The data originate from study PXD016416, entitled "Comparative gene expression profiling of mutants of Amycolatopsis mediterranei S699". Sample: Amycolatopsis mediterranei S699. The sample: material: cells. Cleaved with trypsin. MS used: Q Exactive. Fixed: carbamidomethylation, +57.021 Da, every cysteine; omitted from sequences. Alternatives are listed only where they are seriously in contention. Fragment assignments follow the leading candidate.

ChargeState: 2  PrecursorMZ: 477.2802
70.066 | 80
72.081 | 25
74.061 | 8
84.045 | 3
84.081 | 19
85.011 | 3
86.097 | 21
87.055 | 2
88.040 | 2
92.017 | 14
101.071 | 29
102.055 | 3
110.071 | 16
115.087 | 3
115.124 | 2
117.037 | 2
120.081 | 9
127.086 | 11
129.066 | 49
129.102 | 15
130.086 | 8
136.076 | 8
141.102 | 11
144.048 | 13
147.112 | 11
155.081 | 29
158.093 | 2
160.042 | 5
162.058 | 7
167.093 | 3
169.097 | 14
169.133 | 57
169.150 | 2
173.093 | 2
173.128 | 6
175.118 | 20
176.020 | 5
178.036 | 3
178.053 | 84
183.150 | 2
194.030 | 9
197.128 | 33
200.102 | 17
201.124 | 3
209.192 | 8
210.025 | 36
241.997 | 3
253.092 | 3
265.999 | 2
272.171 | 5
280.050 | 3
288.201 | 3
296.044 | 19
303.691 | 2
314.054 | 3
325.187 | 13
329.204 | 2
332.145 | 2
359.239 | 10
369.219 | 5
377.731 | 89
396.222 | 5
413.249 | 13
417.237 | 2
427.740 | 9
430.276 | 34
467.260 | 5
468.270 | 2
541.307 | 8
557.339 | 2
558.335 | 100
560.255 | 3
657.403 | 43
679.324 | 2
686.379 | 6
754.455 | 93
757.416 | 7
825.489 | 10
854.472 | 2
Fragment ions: y1 (175.118), y2 (288.201), y3 (359.239), y4 (430.276), y5 (558.335), y6 (657.403), y6++ (329.204), y7 (754.455), y7++ (377.731), y8 (825.489), y8++ (413.249), b2 (129.066), b3 (200.102), b5 (396.222), y1-NH3 (158.093), y5-NH3 (541.307), y7-NH3++ (369.219), a2 (101.071), parent-H2O++ (468.270), int. AP-CO (141.102), int. AP (169.097), int. PV-CO (169.133), int. PV (197.128), int. PVQ (325.187), int. PVQAA (467.260), imm P (70.066), imm V (72.081), imm Q-NH3 (84.045), imm L/I (86.097)
Likeliest peptide: GAAPVQAAIR
P(correct): 0.99
Modified residues: none
Molecular formula: C41H72N14O12
Theoretical neutral mass: 952.5454 Da
Precursor error: +0.5 ppm
From protein: Methionyl-tRNA formyltransferase (fmt, A0A9R0NVB5)
Position in protein: 117-126
Protein's organism: Amycolatopsis mediterranei
Order not fixed by the main ion series: G1-A2